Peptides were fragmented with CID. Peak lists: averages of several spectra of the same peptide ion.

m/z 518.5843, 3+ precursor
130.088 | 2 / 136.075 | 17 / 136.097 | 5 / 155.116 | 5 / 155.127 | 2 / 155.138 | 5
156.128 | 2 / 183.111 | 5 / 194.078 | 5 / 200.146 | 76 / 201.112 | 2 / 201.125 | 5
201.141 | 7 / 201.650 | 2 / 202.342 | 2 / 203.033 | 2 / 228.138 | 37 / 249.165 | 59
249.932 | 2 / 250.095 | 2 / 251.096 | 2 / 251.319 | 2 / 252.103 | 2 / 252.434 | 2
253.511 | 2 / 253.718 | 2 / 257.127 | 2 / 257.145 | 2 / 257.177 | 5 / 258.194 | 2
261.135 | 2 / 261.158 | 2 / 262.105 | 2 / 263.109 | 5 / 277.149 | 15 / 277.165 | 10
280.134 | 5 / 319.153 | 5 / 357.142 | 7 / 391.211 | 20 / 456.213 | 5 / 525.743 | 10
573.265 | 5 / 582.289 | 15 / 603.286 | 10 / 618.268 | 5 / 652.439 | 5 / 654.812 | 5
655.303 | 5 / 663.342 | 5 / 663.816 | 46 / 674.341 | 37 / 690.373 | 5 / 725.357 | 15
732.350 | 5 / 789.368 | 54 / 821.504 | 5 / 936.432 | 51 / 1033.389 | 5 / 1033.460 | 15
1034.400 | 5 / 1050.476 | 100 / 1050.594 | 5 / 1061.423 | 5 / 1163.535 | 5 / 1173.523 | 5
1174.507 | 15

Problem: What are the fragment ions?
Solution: y3+ 319.153, y4+ 456.213, y5+ 603.286, y6+ 674.341, y7+ 789.368, y8+ 936.432, y9+ 1050.476, y9++ 525.743, y10+ 1163.535, y10++ 582.289, y11++ 663.816, b2+ 228.138, b3+ 391.211, y1-NH3+ 130.088, y9-NH3+ 1033.460, y10-H2O++ 573.265, y11-H2O++ 654.812, y11-NH3++ 655.303, a2+ 200.146, internal-FD 263.109, Imm-Y 136.075

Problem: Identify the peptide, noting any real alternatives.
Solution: NIYLNFDAFHGDK (confident)